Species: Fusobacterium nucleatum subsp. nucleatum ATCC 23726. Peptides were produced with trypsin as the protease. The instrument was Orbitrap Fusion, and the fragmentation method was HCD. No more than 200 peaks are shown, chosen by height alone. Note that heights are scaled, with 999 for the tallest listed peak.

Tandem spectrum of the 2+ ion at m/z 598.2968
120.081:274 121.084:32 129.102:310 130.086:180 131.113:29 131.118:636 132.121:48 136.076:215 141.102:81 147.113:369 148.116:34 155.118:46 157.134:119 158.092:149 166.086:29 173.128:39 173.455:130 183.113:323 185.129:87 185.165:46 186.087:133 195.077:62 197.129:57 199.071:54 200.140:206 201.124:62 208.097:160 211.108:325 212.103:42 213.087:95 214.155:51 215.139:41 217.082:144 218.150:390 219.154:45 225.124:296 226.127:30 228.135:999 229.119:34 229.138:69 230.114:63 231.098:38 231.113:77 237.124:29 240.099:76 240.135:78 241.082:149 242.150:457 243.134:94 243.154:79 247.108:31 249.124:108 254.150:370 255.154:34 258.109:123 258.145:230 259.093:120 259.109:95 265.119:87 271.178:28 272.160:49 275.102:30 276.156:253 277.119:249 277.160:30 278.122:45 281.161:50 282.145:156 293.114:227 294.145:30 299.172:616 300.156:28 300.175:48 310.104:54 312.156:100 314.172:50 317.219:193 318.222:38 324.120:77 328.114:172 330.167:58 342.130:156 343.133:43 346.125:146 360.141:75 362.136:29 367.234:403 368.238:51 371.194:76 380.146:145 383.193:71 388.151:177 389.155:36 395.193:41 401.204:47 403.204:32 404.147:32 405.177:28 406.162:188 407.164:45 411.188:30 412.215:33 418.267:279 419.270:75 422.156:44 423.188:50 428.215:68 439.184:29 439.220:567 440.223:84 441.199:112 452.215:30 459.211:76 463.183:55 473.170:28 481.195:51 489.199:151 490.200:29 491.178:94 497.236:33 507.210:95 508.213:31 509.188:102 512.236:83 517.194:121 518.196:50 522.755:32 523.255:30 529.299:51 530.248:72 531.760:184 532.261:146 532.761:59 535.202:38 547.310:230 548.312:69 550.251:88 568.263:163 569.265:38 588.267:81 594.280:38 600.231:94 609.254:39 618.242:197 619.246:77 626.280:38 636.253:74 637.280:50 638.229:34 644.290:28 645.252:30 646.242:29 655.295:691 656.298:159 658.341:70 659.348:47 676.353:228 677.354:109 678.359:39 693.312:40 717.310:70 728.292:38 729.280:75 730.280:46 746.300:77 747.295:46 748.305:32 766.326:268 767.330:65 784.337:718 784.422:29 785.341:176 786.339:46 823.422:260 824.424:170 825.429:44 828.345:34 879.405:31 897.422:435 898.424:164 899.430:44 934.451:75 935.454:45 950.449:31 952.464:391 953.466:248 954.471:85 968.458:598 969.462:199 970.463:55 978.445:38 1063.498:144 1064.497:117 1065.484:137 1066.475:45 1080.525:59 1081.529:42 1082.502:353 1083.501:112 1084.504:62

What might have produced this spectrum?
1) INALESEYEK [very strong]

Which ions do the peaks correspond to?
228.135: b2 | 784.337: y6 | 655.295: y5 | 299.172: b3 | 968.458: y8 | 439.220: y3 | 897.422: y7 | 147.113: y1 | 1082.502: y9 | 211.108: b2-NH3 | 129.102: y1-H2O | 766.326: y6-H2O | 276.156: y2 | 258.145: y2-H2O | 136.076: imm(Y) | 200.140: a2 | 969.462: y8 13C | 130.086: y1-NH3 | 785.341: y6 13C | 328.114: int. ESE-H2O | 898.424: y7 13C | 568.263: y4 | 656.298: y5 13C | 282.145: b3-NH3 | 346.125: int. ESE | 380.146: int. SEY | 1065.484: y9-NH3 | 1083.501: y9 13C | 509.188: int. ESEY | 312.156: int. LES-H2O | 550.251: y4-H2O | 440.223: y3 13C | 459.211: int. LESE | 229.138: b2 13C | 428.215: int. NALE | 767.330: y6-H2O 13C | 1084.504: y9 13C2 | 330.167: int. LES | 970.463: y8 13C2 | 637.280: y5-H2O | 281.161: b3-H2O | 314.172: int. ALE | 300.175: b3 13C | 401.204: int. ALES | 786.339: y6 13C2 | 422.156: int. EYE | 899.430: y7 13C2 | 569.265: y4 13C | 148.116: y1 13C | 404.147: int. EYE-H2O | 950.449: y8-H2O | 879.405: y7-H2O | 277.160: y2 13C | 362.136: int. SEY-H2O | 271.178: a3
Likely interfering peptide: IQEFEETVAK, charge 2, m/z 597.31; its peaks: 218.150: y2 | 242.150: b2 | 317.219: y3 | 371.194: b3 | 418.267: y4 | 547.310: y5 | 676.353: y6 | 823.422: y7 | 952.464: y8 | 1080.525: y9